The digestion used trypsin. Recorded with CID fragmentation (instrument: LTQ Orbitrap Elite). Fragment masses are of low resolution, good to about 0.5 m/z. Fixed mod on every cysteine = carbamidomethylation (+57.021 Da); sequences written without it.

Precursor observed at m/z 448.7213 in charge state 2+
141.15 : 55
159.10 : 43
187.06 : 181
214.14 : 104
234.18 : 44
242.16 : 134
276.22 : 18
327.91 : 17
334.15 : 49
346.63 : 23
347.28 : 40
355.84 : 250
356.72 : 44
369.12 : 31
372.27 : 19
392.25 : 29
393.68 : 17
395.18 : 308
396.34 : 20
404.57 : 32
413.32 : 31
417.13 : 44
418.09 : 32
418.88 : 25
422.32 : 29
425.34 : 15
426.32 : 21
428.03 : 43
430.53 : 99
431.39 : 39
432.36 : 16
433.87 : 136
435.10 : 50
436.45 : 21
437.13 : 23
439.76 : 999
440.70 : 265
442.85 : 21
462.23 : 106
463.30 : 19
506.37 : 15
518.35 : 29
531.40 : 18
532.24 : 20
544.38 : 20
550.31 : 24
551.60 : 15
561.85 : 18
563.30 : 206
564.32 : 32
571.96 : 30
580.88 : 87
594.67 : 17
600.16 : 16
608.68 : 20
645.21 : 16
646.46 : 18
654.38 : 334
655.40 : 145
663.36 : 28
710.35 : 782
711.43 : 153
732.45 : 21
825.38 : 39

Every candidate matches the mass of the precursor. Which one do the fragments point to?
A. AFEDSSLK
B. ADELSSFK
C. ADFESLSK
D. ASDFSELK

Answer: C

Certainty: confident
Peaks accounted for: 234.18 y2, 347.28 y3, 563.30 y5, 710.35 y6, 355.84 y6²⁺, 825.38 y7, 413.32 y7²⁺, 187.06 b2, 334.15 b3, 550.31 b5, 663.36 b6, 532.24 b5-H2O, 159.10 a2, 439.76 p-H2O²⁺, 564.32 y5 13C, 711.43 y6 13C